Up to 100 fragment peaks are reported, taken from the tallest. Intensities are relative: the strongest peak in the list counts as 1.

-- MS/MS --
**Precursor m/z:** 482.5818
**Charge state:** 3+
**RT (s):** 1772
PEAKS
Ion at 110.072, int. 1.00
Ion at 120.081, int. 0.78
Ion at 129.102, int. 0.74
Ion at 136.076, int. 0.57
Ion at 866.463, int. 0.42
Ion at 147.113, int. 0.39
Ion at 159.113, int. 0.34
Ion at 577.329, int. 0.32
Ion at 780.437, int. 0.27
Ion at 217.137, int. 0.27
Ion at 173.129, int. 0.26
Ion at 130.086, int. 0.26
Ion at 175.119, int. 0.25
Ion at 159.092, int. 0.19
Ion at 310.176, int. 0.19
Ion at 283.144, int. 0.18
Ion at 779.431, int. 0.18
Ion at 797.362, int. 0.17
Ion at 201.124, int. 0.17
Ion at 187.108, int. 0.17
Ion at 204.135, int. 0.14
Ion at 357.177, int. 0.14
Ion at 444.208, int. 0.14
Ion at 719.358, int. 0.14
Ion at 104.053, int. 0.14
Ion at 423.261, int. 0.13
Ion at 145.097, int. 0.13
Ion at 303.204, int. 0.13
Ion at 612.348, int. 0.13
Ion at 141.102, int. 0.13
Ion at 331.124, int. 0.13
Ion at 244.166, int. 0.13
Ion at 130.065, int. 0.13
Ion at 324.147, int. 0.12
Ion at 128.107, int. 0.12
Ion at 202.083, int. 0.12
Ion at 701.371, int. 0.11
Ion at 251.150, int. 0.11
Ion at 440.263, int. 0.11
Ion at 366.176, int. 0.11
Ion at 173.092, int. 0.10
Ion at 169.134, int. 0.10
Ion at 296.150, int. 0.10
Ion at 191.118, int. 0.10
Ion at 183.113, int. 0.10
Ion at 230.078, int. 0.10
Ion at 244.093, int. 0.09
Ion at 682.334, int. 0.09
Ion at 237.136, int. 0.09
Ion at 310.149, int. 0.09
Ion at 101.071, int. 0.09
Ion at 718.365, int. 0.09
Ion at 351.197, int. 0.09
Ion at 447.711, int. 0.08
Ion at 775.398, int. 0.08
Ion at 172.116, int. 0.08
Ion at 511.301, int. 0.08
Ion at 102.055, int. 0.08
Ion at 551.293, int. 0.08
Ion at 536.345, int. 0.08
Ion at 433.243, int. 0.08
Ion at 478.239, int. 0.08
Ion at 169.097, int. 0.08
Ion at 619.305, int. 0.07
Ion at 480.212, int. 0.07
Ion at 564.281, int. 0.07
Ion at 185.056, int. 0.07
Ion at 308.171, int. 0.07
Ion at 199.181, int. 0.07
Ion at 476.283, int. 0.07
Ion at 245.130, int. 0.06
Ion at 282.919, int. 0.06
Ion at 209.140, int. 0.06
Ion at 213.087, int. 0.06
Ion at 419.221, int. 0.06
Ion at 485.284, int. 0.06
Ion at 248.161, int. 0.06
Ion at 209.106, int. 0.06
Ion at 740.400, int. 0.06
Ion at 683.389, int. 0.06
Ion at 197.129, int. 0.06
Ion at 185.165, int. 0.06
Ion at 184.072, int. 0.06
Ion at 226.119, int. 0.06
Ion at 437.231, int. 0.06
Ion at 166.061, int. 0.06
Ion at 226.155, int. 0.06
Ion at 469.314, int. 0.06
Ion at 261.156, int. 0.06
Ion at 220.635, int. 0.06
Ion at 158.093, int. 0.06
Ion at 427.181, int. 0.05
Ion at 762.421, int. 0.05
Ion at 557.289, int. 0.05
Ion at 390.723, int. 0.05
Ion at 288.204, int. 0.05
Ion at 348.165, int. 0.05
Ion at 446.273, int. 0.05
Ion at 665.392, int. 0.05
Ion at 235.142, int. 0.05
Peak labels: 110.072 -> imm. H | 129.102 -> y1-H2O | 130.086 -> y1-NH3 | 147.113 -> y1 | 159.092 -> imm. W | 187.108 -> y2-NH3 | 202.083 -> a2 | 204.135 -> y2 | 220.635 -> y4 2+ | 230.078 -> b2 | 303.204 -> y3 | 308.171 -> int AHV | 310.149 -> int TAH | 366.176 -> int DIH | 390.723 -> y8 2+ | 437.231 -> int IHW | 440.263 -> y4 | 478.239 -> int PATAH | 511.301 -> y5 | 612.348 -> y6 | 683.389 -> y7 | 762.421 -> y8-H2O | 780.437 -> y8
Assignment: NDIHWPATAHVGK
Confidence: 0.99
PTMs: none
Matched intensity: 32%
Backbone bonds with an ion: 9 of 12
Protein match: Heat shock protein 26 (Hsp26, P02517)
Taxon: Drosophila melanogaster
Observed mass: 1444.724 Da
Residues whose order the peaks leave open: N1-D2, I3-W5

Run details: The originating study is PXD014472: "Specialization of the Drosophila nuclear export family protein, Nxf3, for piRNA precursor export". The sample was obtained from Drosophila melanogaster. The sample: strain: w1118; material: ovary; genotype: wild type (control); time: 3-5 days old; treatment: Nxf3 immunoprecipitation; extract: anti-Nxf3 immunoprecipitate, on-bead trypsin digest. The protein sample was treated with trypsin for digestion. Instrument used: Q Exactive HF. Fragmentation used: HCD.